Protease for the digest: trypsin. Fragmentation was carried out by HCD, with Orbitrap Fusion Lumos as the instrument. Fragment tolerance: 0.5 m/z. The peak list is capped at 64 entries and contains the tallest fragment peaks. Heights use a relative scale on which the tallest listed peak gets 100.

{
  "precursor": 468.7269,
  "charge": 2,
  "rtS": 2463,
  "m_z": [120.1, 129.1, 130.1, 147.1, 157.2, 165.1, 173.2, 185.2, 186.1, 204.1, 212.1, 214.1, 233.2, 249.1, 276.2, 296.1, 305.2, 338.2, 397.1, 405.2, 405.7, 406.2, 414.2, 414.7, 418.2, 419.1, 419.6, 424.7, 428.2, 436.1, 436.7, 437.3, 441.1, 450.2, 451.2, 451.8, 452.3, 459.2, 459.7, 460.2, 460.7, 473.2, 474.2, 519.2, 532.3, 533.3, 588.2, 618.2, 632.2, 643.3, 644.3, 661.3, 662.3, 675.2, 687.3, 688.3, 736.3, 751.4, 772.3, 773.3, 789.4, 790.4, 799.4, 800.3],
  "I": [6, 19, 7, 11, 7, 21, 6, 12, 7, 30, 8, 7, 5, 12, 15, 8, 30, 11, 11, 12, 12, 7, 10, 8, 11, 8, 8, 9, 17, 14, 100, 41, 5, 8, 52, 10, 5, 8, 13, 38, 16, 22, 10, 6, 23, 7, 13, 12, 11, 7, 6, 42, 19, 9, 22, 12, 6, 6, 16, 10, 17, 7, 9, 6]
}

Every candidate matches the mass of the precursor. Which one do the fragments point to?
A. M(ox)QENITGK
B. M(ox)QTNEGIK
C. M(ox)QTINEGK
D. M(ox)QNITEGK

Answer: A
Counting the matched b and y ions gives 11 for A, 5 for B, 6 for C and 6 for D.

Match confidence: secure, 99%
Fragment assignments:
- 661.3: y6
- 460.2: prec-H2O++
- 204.1: y2
- 305.2: y3
- 532.3: y5
- 129.1: y1-H2O
- 662.3: y6 isotope
- 789.4: y7
- 772.3: b7-H2O
- 276.2: b2
- 405.2: b3
- 147.1: y1
- 418.2: y4
- 632.2: b5
- 773.3: b7-H2O isotope
- 533.3: y5 isotope
- 643.3: y6-H2O
- 790.4: b7
- 519.2: b4
- 120.1: a1